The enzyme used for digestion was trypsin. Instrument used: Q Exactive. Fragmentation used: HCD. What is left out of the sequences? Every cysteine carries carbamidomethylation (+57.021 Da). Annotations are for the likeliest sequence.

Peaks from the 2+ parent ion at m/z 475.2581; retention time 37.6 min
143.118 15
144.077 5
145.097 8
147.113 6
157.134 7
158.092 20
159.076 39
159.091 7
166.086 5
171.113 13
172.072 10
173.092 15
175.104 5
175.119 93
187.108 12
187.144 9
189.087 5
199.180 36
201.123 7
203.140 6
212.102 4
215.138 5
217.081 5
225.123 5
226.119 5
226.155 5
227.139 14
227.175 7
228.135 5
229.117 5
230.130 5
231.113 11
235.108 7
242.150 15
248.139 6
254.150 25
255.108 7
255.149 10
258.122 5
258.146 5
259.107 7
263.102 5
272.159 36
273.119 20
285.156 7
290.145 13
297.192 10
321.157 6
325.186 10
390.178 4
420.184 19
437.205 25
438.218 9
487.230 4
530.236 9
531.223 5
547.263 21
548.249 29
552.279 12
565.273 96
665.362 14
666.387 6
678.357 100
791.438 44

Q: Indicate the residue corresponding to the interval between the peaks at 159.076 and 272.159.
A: For a gap of 113.083, the match is leucine or isoleucine (L/I), with residue mass 113.084.

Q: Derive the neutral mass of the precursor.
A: Computed: 948.502 Da. Method: (m/z − 1.00728) × 2.

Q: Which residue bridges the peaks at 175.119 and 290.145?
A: Subtraction gives 115.026, which matches the residue mass of aspartate (D) (115.027).

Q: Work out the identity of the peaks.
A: y1 175.119, y2 290.145, y4 565.273, y5 678.357, y6 791.438, b2 159.076, b3 272.159, y1-NH3 158.092, y2-NH3 273.119, y3-NH3 420.184, y4-H2O 547.263, y4-NH3 548.249, b3-H2O 254.150, internal LI-CO 199.180, internal LI 227.175, internal FD-CO 235.108, internal IQ 242.150, internal FD 263.102

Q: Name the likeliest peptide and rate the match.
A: SALIQFDR (confidence 99%)

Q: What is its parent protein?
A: 40S ribosomal protein S16 (MMYC01_202604, A0A175WA88), residues 106 to 113.